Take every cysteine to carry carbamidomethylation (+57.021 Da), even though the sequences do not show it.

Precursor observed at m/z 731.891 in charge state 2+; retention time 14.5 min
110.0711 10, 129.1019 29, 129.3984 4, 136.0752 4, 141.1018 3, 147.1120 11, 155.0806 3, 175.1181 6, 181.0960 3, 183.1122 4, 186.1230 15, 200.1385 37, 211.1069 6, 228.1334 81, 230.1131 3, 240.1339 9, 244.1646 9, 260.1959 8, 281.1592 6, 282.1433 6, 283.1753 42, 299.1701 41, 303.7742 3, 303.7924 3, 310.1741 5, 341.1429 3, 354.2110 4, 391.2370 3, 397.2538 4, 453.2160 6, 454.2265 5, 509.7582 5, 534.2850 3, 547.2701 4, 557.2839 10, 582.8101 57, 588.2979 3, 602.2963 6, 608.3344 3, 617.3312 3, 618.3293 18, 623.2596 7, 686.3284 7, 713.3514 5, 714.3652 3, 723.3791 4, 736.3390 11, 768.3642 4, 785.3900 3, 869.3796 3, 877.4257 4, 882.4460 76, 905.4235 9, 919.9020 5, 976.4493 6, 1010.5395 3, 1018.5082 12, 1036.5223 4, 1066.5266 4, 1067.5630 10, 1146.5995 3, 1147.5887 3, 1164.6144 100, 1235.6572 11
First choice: NLAPGKPVECHIK [0.99]
Chemical formula: C64H107N19O18S
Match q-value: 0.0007
Source protein: Aconitate hydratase, mitochondrial (LOC116305965, A0A6P8IWQ4)
Precursor neutral mass: 1461.767 Da
Annotation: 147.11 y1 +K, 260.20 y2 +I, 397.25 y3 +H, 557.28 y4 +C, 686.33 y5 +E, 785.39 y6 +V, 882.45 y7 +P, 1010.54 y8 +K, 1067.56 y9 +G, 534.29 y9^2, 1164.61 y10 +P, 582.81 y10^2, 1235.66 y11 +A, 618.33 y11^2, 228.13 b2 +NL, 299.17 b3 +A, 1066.53 b10, 602.30 b11^2 +H, 129.10 y1-H2O, 768.36 y6-NH3, 1146.60 y10-H2O, 1147.59 y10-NH3, 211.11 b2-NH3, 281.16 b3-H2O, 282.14 b3-NH3, 200.14 a2, 723.38 p-NH3^2, 155.08 internal PG, 186.12 internal GK, 283.18 internal PGK, 354.21 internal APGK, 608.33 internal PGKPVE, 623.26 internal PVECH, 736.34 internal PVECHI, 110.07 imm H

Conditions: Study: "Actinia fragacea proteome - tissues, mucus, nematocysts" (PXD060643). Taxonomy: Actinia fragacea. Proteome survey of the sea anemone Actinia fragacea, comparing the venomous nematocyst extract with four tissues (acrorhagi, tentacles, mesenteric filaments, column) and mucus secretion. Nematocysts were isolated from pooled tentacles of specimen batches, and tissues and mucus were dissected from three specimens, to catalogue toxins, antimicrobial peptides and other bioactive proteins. The sample: extract: SDT buffer protein extract, trypsin digest. For digestion, trypsin was used. Peptides were fragmented with HCD and the spectra were recorded on Q Exactive HF.